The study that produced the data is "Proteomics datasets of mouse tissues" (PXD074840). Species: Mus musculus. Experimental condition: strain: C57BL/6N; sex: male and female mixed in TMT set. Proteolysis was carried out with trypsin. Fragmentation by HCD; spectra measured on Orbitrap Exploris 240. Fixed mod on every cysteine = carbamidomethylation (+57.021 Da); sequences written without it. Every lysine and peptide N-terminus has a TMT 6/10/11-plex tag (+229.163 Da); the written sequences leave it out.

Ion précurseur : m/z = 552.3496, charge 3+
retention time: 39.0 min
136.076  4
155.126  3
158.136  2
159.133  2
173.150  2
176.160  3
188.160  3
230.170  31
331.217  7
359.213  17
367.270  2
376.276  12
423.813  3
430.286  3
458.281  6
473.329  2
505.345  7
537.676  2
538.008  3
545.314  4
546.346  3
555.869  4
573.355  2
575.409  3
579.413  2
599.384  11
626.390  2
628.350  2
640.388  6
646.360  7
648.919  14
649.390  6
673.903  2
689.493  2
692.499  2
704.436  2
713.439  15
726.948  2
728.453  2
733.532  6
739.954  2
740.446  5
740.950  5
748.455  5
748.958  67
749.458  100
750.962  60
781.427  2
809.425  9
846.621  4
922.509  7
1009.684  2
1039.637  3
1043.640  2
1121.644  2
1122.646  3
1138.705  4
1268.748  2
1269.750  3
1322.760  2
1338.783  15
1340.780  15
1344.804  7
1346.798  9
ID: EVSTYIKK - secure
Modifications: only the fixed ones
Backbone bonds with an ion: 7 of 7
Source protein: Elongation factor 1-alpha 1 (Eef1a1, P10126)
Location: 173-180
Species: Mus musculus
Identified fragments: 136.076 [imm(Y)]; 230.170 [whole tag]; 331.217 [a1]; 359.213 [b1]; 367.270 [y2^2]; 376.276 [y1]; 423.813 [y3^2]; 430.286 [a2]; 458.281 [b2]; 505.345 [y4^2]; 545.314 [b3]; 546.346 [prec-H2O^3]; 555.869 [y5^2]; 599.384 [y6^2]; 628.350 [b4-H2O]; 640.388 [b7^2]; 646.360 [b4]; 648.919 [y7^2]; 733.532 [y2]; 781.427 [a5]; 809.425 [b5]; 846.621 [y3]; 922.509 [b6]; 1009.684 [y4]